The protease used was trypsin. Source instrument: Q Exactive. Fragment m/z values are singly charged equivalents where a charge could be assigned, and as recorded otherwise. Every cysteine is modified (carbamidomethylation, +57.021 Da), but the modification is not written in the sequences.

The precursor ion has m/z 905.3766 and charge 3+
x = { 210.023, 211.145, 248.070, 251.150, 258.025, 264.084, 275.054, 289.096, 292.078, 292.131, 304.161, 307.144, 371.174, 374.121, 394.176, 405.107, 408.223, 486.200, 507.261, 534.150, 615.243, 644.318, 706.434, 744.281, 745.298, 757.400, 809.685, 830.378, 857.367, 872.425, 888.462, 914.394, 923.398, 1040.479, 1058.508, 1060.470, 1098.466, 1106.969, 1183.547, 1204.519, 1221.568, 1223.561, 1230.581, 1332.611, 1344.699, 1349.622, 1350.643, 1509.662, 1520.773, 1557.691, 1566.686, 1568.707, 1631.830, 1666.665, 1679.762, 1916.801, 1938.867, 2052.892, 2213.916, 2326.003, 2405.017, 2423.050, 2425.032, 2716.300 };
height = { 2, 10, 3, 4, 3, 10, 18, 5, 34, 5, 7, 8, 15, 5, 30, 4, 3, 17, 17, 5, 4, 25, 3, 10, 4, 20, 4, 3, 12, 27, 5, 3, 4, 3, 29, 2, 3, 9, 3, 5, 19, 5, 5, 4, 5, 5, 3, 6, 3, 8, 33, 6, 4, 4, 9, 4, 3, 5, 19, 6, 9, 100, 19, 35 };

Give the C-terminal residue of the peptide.
K, that is, lysine.

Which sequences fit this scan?
MCPLCDEELGCQYWDLHISCK
Est. probability: 99%

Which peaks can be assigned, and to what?
211.15 is internal PL, 248.07 is internal SC, 251.15 is internal LH, 264.08 is a2, 289.10 is internal CQ, 292.08 is b2, 292.13 is internal QY, 307.14 is y2, 371.17 is internal CPL, 374.12 is internal DEE, 394.18 is y3, 405.11 is internal CDE, 486.20 is internal PLCD, 507.26 is y4, 534.15 is internal CDEE, 615.24 is internal PLCDE, 644.32 is y5, 757.40 is y6, 872.43 is y7, 1058.51 is y8, 1106.97 is y17^2+, 1221.57 is y9, 1332.61 is y10-NH3, 1349.62 is y10, 1509.66 is y11, 1566.69 is y12, 1679.76 is y13, 2052.89 is y16, 2326.00 is y18, 2405.02 is y19-H2O, 2423.05 is y19

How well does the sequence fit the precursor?
Error in ppm: -0.9 (calculated m/z 905.3774).

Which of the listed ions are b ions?
b2.